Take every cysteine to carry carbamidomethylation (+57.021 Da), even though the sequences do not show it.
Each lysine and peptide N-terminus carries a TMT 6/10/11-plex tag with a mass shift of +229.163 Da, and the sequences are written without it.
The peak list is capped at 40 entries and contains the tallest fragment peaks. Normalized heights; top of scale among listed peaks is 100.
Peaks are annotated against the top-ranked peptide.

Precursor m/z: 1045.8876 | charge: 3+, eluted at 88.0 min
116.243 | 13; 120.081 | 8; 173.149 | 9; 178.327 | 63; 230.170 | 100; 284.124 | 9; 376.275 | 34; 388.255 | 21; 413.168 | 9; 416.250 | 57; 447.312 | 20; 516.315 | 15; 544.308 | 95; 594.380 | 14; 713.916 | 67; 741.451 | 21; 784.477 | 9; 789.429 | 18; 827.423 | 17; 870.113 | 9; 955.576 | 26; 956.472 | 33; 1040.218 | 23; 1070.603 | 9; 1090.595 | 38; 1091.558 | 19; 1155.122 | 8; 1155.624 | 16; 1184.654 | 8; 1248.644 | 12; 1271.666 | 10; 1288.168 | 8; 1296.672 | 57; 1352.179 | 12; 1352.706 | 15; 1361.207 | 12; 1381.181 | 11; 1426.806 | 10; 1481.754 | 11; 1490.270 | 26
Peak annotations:
  120.081 imm F
  230.170 cleaved tag
  284.124 internal-PGE
  376.275 y1
  388.255 a1
  413.168 internal-PGEE
  416.250 b1
  447.312 y2
  516.315 a2
  544.308 b2
  594.380 y3
  713.916 y10++
  741.451 y4
  827.423 b5
  955.576 y6
  956.472 b6
  1040.218 precursor-NH3+++
  1070.603 y7
  1090.595 y18++
  1155.122 y19++
  1155.624 y19++ M+1
  1288.168 y22-NH3++
  1296.672 y22++
  1352.179 y23-NH3++
  1426.806 y10
Match: WQPGEEPAGSVVQDSRLDTIFFAK
Confidence in the match: 0.90
Mods: only the fixed ones
Chemical formula: C137[13C]8H221N33[15N]2O42
Precursor mass error: -1.0 ppm
Cleavages seen: 11 of 23
Protein's organism: Homo sapiens
Neutral mass: 3134.641 Da
Residues the ladder does not order: P3-E5, P7-D14, S15-L17, T19-I20

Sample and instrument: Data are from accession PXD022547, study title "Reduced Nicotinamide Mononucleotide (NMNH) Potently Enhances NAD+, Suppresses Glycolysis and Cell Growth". organism=Homo sapiens. Recorded for this sample: material: cultured cells. Protease used: trypsin. Run on Orbitrap Fusion Lumos, fragmented with HCD.